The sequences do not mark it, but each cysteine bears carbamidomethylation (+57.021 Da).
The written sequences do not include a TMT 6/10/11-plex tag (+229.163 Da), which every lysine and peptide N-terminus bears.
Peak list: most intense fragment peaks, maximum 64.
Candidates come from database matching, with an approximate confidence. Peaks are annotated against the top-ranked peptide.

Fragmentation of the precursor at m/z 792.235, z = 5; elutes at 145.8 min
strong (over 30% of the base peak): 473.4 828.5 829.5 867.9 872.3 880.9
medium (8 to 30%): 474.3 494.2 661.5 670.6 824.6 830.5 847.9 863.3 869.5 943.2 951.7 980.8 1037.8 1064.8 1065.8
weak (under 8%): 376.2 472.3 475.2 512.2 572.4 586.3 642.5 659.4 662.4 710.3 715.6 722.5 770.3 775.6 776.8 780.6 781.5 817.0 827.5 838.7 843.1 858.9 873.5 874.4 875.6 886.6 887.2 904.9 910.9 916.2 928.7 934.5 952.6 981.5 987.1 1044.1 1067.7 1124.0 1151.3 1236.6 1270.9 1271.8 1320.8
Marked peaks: {"376.2": "y(1)", "473.4": "y(2)", "572.4": "y(3)", "659.4": "y(4)", "928.7": "y(7)", "828.5": "b(6)", "670.6": "b(11)++", "642.5": "y(4)-NH3", "474.3": "y(2) 13C"}
What it could be:
* GGEELLPPESTPIPANLSQNLEAAAATQVAVSVPK: very likely, 90%
Formula: C169[13C]8H292N42[15N]2O57
Monoisotopic mass: 3956.1512 Da
Matched intensity: 30%
Backbone bonds with an ion: 7 of 34
Protein: Eukaryotic translation initiation factor 4 gamma 1 (EIF4G1, Q04637)
Organism: Homo sapiens
Measured neutral mass: 3956.139 Da
Residues the ladder does not order: G1-L6, P7-T11, P12-Q28, V29-V31

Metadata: The sample material stems from Homo sapiens. Experimental condition: fraction: 5. Digest: trypsin. Acquired on Orbitrap Fusion Lumos with CID. Fragment tolerance: 0.5 m/z.